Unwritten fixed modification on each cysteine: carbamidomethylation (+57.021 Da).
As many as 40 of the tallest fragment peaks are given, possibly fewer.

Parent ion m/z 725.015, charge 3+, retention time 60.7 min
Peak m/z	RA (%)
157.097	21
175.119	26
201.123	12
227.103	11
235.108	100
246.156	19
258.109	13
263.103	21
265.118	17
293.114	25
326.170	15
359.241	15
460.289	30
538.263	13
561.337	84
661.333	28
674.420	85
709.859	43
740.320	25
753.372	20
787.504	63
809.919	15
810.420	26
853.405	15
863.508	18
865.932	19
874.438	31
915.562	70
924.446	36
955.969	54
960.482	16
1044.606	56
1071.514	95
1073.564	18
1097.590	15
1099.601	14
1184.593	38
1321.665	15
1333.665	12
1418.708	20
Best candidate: N[+0.9840]FYELSPHIFALSDEAYR (probable)
Theoretical neutral mass: 2172.0164 Da
Cleavages seen: 13 of 17
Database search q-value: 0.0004
From protein: Unconventional myosin-Ib (MYO1B, O43795)
Peaks accounted for:
y(1): 175.119
y(4): 538.263
y(6): 740.320
y(7): 853.405
y(8): 924.446
y(9): 1071.514
y(10): 1184.593
y(11): 1321.665
y(11)^2: 661.333
y(12): 1418.708
y(12)^2: 709.859
y(13)^2: 753.372
y(14)^2: 809.919
y(15)^2: 874.438
y(16)^2: 955.969
b(2): 263.103
y(15)-NH3^2: 865.932
a(2): 235.108
internal-LS: 201.123
internal-YE-CO: 265.118
internal-YE: 293.114
y(14)^2 13C: 810.420

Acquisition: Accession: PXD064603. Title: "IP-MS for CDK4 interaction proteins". Derived from Homo sapiens. Conditions of this sample: strain: HEK-293T; material: cells; genotype: Flag-CDK4 overexpression; treatment: anti-Flag immunoprecipitation; time: 48 h after transfection; extract: Flag M2-agarose pull-down, SDS-PAGE. The digesting enzyme was trypsin. Measured on Orbitrap Fusion Lumos (HCD).